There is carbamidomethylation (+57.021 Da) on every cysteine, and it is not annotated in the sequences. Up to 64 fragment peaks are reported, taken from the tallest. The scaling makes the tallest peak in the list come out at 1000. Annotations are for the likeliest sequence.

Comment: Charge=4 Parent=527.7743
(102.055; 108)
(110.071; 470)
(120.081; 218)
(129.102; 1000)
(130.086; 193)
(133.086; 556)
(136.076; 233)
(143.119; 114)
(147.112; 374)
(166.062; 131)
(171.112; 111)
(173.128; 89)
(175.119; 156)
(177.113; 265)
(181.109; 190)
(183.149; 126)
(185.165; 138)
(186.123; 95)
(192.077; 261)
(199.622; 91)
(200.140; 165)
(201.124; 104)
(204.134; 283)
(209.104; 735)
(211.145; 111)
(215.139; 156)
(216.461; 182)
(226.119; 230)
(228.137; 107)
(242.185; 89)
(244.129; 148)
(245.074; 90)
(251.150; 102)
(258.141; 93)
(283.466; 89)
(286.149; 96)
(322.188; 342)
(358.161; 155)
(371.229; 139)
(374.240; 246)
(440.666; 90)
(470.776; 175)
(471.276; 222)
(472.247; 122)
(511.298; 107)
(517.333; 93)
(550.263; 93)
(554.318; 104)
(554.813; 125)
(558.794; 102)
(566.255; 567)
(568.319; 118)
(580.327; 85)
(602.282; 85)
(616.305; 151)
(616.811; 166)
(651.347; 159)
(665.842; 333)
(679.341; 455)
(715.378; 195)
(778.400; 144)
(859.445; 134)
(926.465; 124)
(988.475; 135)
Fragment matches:
y1 +K: 147.112
y2 +G: 204.134
y4 +GI: 374.240
y5 +H: 511.298
y6 +G: 568.319
y8 +YQ: 859.445
y9 +E: 988.475
y10++ +K: 558.794
y11++ +D: 616.305
y12++ +V: 665.842
y13++ +V: 715.378
b2 +AH: 209.104
b3 +I: 322.188
b4++ +E: 226.119
b5 +D: 566.255
b6 +I: 679.341
b7 +V: 778.400
y1-H2O: 129.102
y1-NH3: 130.086
y2-H2O: 186.123
b11-NH3++: 616.811
a2: 181.109
a6: 651.347
internal GI-CO: 143.119
internal GI: 171.112
internal DK: 244.129
internal HI: 251.150
internal IED: 358.161
immonium E: 102.055
immonium H: 110.071
immonium Y: 136.076
Likeliest peptide: AHIEDIVVDKEYQGHGIGK
ID confidence: 0.99
Close rivals: none in contention
Intensity explained: 62%
Bonds covered: 15 of 18
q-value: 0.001
Protein match: Glucosamine 6-phosphate N-acetyltransferase (H312_03220, A0A059EWV6)
Protein positions: 80-98
Measured neutral mass: 2107.068 Da
Order taken from the database: A1-H2, Y12-Q13, G16-I17

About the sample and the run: The biological source of the sample is Anncaliia algerae. Conditions of this sample: material: purified polar tubes from germinated spores; extract: 2.5% SDS extract. enzyme=trypsin. Instrument: Q Exactive HF; fragmentation: HCD.